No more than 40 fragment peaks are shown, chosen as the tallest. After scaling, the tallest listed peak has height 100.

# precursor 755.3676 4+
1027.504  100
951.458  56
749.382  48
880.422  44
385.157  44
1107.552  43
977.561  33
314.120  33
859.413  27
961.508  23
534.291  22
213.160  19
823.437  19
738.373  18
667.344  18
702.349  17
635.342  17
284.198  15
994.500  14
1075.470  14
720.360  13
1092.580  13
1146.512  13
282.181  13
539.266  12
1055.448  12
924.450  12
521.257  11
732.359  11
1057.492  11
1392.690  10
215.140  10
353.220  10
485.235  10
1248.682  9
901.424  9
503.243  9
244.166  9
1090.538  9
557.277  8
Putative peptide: LVAMTGDGTNDAPALAQADVGVAMNTGTSAAK 90%
Chemical formula: C124H208N36O47S2; Theoretical neutral mass: 3017.4434 Da; Mass error: -0.7 ppm; Stretches of unproven order: L1-V2, M4-D11, P13-Q17, A18-V20, G21-V22, G27-K32
What each peak is:
  951.458 y10
  749.382 y8
  880.422 y9
  1107.552 y12
  534.291 y6
  213.160 b2
  635.342 y7
  284.198 b3
  1075.470 b11
  1146.512 b12
  282.181 int(PAL)
  732.359 y8-NH3
  1392.690 y15
  353.220 int(APAL)

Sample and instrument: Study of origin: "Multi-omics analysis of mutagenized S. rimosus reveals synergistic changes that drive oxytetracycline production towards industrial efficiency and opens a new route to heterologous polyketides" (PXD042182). Sample organism: Streptomyces rimosus subsp. rimosus. The peptides result from digestion with trypsin. Data were collected on Q Exactive HF. The peak lists were processed by MaxQuant, which moves fragments of known charge to their 1+ m/z.